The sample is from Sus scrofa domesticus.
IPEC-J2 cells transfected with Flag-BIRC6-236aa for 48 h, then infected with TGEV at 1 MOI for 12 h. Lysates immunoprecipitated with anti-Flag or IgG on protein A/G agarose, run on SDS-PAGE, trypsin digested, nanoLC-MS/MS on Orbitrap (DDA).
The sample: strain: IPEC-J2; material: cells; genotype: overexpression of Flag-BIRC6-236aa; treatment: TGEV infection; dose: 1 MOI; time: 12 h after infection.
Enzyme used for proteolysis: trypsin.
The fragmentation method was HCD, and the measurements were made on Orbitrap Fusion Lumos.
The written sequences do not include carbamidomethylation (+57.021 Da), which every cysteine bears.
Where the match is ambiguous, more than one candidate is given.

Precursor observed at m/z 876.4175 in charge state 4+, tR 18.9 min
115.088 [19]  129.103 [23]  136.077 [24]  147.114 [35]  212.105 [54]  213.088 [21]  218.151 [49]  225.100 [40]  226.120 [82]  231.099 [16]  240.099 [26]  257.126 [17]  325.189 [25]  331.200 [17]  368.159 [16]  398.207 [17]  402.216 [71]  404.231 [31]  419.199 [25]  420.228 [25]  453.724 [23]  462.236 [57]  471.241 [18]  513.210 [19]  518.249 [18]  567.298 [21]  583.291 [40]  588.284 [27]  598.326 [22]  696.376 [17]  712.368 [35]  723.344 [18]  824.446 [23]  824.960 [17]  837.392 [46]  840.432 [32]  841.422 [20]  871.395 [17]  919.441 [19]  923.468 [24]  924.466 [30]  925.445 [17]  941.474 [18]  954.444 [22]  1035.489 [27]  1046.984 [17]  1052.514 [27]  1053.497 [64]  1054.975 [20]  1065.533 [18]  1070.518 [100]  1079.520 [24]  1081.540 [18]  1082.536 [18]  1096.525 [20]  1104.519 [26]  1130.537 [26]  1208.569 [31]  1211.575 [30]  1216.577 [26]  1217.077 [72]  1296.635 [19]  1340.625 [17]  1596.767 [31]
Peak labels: none made
Possible sequences: unknown
Precursor neutral mass: 3501.641 Da